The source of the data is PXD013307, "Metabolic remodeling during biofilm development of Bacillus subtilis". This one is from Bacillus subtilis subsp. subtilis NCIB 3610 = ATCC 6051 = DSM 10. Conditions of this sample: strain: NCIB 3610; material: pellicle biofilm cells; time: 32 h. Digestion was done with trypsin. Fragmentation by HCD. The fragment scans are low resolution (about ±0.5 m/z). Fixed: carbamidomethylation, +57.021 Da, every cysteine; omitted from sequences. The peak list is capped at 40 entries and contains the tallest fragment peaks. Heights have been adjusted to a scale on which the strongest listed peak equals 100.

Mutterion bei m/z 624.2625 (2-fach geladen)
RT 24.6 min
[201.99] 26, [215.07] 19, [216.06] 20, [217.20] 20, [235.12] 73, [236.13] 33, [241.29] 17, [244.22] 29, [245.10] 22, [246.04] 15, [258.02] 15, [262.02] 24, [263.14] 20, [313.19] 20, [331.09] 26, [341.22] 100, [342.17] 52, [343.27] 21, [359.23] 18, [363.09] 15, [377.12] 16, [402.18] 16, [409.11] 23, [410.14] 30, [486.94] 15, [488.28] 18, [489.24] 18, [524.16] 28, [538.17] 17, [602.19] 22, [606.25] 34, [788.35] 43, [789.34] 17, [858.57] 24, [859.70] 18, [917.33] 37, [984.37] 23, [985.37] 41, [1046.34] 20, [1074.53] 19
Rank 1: NSEEYTFSDR (prob. 99%)
Modifications: none; Elemental formula: C52H74N14O22; Calculated monoisotopic mass: 1246.5102 Da; Explained intensity: 22%; Cleavages seen: 5 of 9; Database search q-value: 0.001; Organism: Bacillus subtilis; Stretches of unproven order: N1-S2, Y5-T6, S8-R10
Fragment matches:
788.35,y6
917.33,y7
524.16,y4
331.09,b3
201.99,b2
1046.34,y8
313.19,y5²⁺ or b3-H2O
789.34,y6 iso1
377.12,y3